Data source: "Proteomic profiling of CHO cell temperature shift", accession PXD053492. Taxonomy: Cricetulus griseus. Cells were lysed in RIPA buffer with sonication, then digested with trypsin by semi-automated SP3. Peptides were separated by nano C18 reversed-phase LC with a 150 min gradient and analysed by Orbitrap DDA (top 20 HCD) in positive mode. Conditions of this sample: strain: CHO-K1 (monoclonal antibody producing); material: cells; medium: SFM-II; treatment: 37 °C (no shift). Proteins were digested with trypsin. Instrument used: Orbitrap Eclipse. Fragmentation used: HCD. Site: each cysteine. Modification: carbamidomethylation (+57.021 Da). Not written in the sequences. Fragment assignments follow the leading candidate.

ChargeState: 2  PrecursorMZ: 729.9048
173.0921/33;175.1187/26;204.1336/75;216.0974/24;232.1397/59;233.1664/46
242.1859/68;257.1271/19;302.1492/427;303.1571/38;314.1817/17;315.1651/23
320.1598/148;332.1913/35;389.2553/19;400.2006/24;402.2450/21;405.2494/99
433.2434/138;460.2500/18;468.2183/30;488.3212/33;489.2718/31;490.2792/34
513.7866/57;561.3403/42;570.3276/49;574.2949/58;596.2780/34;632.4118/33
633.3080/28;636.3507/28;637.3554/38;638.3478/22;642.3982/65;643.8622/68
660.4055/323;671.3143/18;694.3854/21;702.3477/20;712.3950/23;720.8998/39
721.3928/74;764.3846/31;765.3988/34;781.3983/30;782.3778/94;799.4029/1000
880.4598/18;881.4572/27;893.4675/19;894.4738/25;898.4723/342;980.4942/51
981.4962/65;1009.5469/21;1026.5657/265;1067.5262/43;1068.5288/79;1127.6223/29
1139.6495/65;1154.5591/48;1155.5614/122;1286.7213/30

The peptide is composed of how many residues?
13 residues in total.

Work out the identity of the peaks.
* 204.1336 = y2 +GK
* 332.1913 = y3 +Q
* 460.2500 = y4 +Q
* 574.2949 = y5 +N
* 702.3477 = y6 +Q
* 799.4029 = y7 +P
* 400.2006 = y7^2+
* 898.4723 = y8 +V
* 1026.5657 = y9 +K
* 513.7866 = y9^2+
* 1139.6495 = y10 +I
* 570.3276 = y10^2+
* 1286.7213 = y11 +F
* 643.8622 = y11^2+
* 694.3854 = y12^2+ +T
* 173.0921 = b2 +AT
* 320.1598 = b3 +F
* 433.2434 = b4 +I
* 561.3403 = b5 +K
* 660.4055 = b6 +V
* 1127.6223 = b10
* 314.1817 = y3-H2O
* 315.1651 = y3-NH3
* 782.3778 = y7-NH3
* 1009.5469 = y9-NH3
* 302.1492 = b3-H2O
* 642.3982 = b6-H2O
* 405.2494 = a4
* 632.4118 = a6
* 720.8998 = precursor-H2O^2+
* 721.3928 = precursor-NH3^2+
* 242.1859 = IK internal
* 389.2553 = FIK internal
* 468.2183 = PQNQ internal
* 488.3212 = FIKV internal
* 596.2780 = PQNQQ internal

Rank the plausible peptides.
#1 ATFIKVPQNQQGK	0.99

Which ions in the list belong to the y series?
y2, y3, y4, y5, y6, y7, y8, y9, y10, y11 and y12.

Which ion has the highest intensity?
The peak at m/z 799.4029 comes from y7, that is, the last 7 residues (PQNQQGK), charge 1+.